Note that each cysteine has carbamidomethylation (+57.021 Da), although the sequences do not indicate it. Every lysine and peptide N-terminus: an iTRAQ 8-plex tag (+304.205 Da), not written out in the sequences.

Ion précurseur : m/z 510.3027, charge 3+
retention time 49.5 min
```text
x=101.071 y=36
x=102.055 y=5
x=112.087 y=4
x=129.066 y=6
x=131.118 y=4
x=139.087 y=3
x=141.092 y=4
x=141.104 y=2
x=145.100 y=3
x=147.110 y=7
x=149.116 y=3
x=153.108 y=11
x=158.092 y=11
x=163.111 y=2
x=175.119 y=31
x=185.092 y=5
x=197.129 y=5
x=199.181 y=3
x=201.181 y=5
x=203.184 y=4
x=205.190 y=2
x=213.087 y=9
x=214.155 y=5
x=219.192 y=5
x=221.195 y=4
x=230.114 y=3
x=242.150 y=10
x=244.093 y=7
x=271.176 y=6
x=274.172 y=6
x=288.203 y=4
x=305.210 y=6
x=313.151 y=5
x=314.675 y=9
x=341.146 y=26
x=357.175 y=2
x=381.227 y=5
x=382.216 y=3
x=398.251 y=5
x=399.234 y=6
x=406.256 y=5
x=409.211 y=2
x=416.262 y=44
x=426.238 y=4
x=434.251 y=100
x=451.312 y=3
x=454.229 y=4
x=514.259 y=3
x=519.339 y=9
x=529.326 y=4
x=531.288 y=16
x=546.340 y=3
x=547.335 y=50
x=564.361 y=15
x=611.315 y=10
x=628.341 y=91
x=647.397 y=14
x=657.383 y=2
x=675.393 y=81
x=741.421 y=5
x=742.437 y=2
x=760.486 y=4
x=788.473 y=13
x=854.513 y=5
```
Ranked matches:
1) ELQLIPDQLR: 0.99
Modifications: only the fixed ones
Elemental formula: C61[13C]7H117N18[15N]O20
Calculated mass: 1527.8927 Da
Precursor mass error: -4.2 ppm
Organism: Capra hircus
Stretches of unproven order: none
Assignments: 101.071 imm(Q) | 102.055 imm(E) | 112.087 imm(R-NH3) | 158.092 y1-NH3 | 175.119 y1 | 185.092 internal-PD-CO | 213.087 internal-PD | 214.155 internal-LQ-CO | 242.150 internal-LQ | 244.093 internal-DQ | 271.176 y2-NH3 | 288.203 y2 | 305.210 tag ion | 314.675 y5^2 | 341.146 internal-PDQ | 357.175 internal-DQL | 398.251 y3-H2O | 399.234 y3-NH3 | 406.256 a1 | 416.262 y3 | 434.251 b1 | 454.229 internal-IPDQ | 514.259 y4-NH3 | 519.339 a2 | 529.326 b2-H2O | 531.288 y4 | 547.335 b2 | 611.315 y5-NH3 | 628.341 y5 | 647.397 a3 | 657.383 b3-H2O | 675.393 b3 | 741.421 y6 | 760.486 a4 | 788.473 b4 | 854.513 y7

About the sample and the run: In terms of species, the sample is from Capra hircus. Cleavage enzyme: trypsin. The mass spectrometer used for acquisition was Q Exactive HF.